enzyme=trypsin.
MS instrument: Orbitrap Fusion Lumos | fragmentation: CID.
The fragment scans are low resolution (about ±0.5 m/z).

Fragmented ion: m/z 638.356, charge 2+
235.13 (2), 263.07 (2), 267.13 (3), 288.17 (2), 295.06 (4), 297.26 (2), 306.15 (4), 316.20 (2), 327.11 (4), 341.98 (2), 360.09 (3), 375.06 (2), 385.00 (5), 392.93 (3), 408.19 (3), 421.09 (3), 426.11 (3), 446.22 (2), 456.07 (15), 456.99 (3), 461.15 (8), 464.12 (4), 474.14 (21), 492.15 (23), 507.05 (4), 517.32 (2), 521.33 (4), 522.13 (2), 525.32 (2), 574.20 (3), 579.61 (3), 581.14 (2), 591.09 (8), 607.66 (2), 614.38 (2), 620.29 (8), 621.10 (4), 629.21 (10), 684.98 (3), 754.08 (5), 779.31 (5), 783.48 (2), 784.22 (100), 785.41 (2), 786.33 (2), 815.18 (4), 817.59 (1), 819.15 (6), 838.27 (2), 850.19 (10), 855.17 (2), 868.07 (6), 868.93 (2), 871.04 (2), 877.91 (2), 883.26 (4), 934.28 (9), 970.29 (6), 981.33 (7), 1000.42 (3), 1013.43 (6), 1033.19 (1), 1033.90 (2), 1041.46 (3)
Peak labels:
  360.09 y3
  461.15 y4
  574.20 y5
  784.22 y7
  883.26 y8
  970.29 y9
  1041.46 y10
  392.93 b4
  492.15 b5
  815.18 b8
  375.06 b4-H2O
  474.14 b5-H2O
  464.12 a5
  629.21 precursor-H2O(2+)
  785.41 y7 M+1
Best candidate: FSASVPLITGQR
Match confidence: near certain, 99%
Modifications: none
Calculated monoisotopic mass: 1274.6983 Da
Intensity explained: 52%
Bonds covered: 7 of 11
Order not shown by the fragments: F1-S2, P6-L7, G10-R12